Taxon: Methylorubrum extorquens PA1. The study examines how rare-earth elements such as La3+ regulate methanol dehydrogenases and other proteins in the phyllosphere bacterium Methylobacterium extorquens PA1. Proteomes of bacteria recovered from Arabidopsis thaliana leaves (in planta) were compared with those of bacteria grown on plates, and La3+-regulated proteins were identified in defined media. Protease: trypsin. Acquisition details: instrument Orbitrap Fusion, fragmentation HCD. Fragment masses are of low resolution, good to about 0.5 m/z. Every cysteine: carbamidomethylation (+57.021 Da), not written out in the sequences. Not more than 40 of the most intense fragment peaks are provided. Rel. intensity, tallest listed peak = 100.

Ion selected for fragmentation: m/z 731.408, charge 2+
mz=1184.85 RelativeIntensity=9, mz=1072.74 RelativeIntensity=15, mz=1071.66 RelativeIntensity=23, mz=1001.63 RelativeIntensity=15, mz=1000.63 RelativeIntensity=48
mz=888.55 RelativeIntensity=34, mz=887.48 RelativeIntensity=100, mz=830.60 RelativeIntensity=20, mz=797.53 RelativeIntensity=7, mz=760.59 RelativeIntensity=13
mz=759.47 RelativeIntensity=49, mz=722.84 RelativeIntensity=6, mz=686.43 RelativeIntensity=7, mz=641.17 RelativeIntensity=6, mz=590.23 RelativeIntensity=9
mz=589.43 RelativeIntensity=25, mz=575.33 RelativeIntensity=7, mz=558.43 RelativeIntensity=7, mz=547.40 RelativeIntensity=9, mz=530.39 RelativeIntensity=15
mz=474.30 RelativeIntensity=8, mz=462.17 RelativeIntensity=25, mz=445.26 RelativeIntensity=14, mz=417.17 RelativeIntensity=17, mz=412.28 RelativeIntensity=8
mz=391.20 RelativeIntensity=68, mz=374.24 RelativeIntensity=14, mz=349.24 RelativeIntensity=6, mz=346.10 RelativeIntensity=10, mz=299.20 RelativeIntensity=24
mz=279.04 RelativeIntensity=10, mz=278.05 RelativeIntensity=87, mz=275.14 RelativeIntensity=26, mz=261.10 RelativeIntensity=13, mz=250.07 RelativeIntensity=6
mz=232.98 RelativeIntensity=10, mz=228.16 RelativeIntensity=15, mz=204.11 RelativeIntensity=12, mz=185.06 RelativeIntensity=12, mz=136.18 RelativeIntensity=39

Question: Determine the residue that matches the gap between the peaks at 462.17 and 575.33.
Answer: Subtraction gives 113.16, which matches the residue mass of leucine or isoleucine (L/I) (113.08).

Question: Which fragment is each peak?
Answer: y2 = 204.11; a2 = 250.07; b2-NH3 = 261.10; y3 = 275.14; b2 = 278.05; y4 = 374.24; b3 = 391.20; b4-NH3 = 445.26; b4 = 462.17; a5 = 547.40; b5-NH3 = 558.43; b5 = 575.33; y6 = 589.43; y6 iso1 = 590.23; b7-NH3 = 686.43; y8 = 759.47; y8 iso1 = 760.59; y9 = 830.60; y10 = 887.48; y10 iso1 = 888.55; y11 = 1000.63; y11 iso1 = 1001.63; y12 = 1071.66; y12 iso1 = 1072.74; y13 = 1184.85

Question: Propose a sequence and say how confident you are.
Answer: YNLALGAGLSQVAGK (confidence 0.99)